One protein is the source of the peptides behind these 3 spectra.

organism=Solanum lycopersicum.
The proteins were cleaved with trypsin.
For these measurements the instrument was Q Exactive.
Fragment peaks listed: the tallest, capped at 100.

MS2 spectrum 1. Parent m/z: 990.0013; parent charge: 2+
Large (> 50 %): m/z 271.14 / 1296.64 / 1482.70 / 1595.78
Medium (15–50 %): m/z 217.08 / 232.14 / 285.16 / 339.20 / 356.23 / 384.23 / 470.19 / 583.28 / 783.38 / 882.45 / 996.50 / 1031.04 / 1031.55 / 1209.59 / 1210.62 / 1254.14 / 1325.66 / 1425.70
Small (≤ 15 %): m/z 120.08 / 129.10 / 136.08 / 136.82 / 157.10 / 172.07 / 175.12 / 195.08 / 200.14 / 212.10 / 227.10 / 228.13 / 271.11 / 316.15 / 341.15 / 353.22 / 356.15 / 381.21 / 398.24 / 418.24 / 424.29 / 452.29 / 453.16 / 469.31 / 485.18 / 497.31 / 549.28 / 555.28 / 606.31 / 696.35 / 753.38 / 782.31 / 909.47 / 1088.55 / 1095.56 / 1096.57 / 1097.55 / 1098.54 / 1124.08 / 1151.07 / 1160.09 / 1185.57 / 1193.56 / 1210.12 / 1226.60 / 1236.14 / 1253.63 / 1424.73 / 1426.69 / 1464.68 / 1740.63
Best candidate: VGNILGESNVNVSFMSVGR, 0.99
Ions assigned:
- imm(F), 120.08
- a2+, 129.10
- b2+, 157.10
- GN internal, 172.07
- y1+, 175.12
- NI-CO internal, 200.14
- ES internal, 217.08
- NI internal, 228.13
- y2+, 232.14
- b3+, 271.14
- GNI internal, 285.16
- a4+, 356.23
- b4+, 384.23
- GNIL internal, 398.24
- y4+, 418.24
- a5+, 469.31
- b5+, 497.31
- y5+, 549.28
- y6+, 696.35
- b8-NH3+, 753.38
- y7+, 783.38
- y8+, 882.45
- y9+, 996.50
- y10+, 1095.56
- y10+ isotope, 1096.57
- b11+, 1097.55
- y11+, 1209.59
- y12+, 1296.64
- y14-H2O+, 1464.68
- y14+, 1482.70
- y15+, 1595.78

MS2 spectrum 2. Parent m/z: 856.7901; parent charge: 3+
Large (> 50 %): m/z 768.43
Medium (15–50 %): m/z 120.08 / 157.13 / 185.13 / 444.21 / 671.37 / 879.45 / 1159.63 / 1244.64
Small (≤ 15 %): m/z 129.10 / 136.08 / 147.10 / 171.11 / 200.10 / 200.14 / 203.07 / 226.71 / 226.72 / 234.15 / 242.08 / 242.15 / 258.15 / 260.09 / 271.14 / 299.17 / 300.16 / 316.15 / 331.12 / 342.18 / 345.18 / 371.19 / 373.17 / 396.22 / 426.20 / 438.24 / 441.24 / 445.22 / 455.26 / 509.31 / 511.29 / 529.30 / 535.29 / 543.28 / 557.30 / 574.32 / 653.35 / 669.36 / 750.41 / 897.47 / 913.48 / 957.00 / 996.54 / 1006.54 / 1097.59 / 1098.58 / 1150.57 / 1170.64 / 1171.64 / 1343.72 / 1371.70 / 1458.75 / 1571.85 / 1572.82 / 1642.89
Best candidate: ALDSGIVAQAALDVFTVEPPPKDSK, 0.99
Ions assigned:
- imm(F), 120.08
- y1-H2O+, 129.10
- a2+, 157.13
- GI internal, 171.11
- b2+, 185.13
- AQ internal, 200.10
- DS internal, 203.07
- y2+, 234.15
- DSG-H2O internal, 242.08
- SGI internal, 258.15
- DSG internal, 260.09
- AQA internal, 271.14
- VAQ internal, 299.17
- b3+, 300.16
- LDS internal, 316.15
- AQAA internal, 342.18
- AALD internal, 371.19
- LDSG internal, 373.17
- b5-H2O+, 426.20
- PPKD internal, 438.24
- b5+, 444.21
- a6+, 529.30
- PPPKD internal, 535.29
- b6+, 557.30
- y5+, 574.32
- y6-H2O+, 653.35
- y6+, 671.37
- y7-H2O+, 750.41
- y7+, 768.43
- y8-H2O+, 879.45
- y8+, 897.47
- y18++, 957.00
- y9+, 996.54
- y19++, 1006.54
- y10+, 1097.59
- y11+, 1244.64
- y12+, 1343.72
- y13+, 1458.75
- y14+, 1571.85
- b16+, 1572.82
- y15+, 1642.89

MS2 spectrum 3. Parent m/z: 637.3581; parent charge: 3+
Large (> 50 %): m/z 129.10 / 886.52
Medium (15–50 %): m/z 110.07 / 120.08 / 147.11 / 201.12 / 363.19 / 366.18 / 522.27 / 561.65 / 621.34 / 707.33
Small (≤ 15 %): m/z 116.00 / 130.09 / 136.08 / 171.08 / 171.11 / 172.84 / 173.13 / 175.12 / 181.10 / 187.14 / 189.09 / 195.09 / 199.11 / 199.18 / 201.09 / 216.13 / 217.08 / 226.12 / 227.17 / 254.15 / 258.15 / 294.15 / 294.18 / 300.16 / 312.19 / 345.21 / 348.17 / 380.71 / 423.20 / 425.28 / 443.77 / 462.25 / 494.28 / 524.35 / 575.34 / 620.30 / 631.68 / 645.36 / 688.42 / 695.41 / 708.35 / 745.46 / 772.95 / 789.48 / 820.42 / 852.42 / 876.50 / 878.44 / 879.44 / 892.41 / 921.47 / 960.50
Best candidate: DLHGVVSTSKPTILVSEK, 0.99
Ions assigned:
- imm(H), 110.07
- y1-H2O+, 129.10
- y1-NH3+, 130.09
- y1+, 147.11
- ST-H2O internal, 171.08
- PT-CO internal, 171.11
- PT-H2O internal, 181.10
- ST internal, 189.09
- HG internal, 195.09
- PT internal, 199.11
- IL-CO internal, 199.18
- a2+, 201.12
- SK internal, 216.13
- SE internal, 217.08
- IL internal, 227.17
- y2-H2O+, 258.15
- HGV internal, 294.15
- PTI-H2O internal, 294.18
- PTI internal, 312.19
- b3-H2O+, 348.17
- y3+, 363.19
- b3+, 366.18
- b4+, 423.20
- PTIL internal, 425.28
- y8++, 443.77
- y4+, 462.25
- b5+, 522.27
- PTILV internal, 524.35
- y5+, 575.34
- b6+, 621.34
- precursor-NH3+++, 631.68
- y6+, 688.42
- y15++, 772.95
- y7+, 789.48
- b9-H2O+, 878.44
- y8+, 886.52
Apparently also in the isolation window: DKLESGDFVTISTSQER [z=3] - y1+ 175.12, y5+ 620.30, y6+ 707.33, y7+ 820.42, b8+ 892.41

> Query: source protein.
D-3-phosphoglycerate dehydrogenase (LOC101266918, A0A3Q7FY03).

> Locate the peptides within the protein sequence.
DLHGVVSTSKPTILVSEK (76-93), ALDSGIVAQAALDVFTVEPPPKDSK (327-351), VGNILGESNVNVSFMSVGR (570-588).

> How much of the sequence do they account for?
The protein has 627 residues and they cover 62 of them (10%).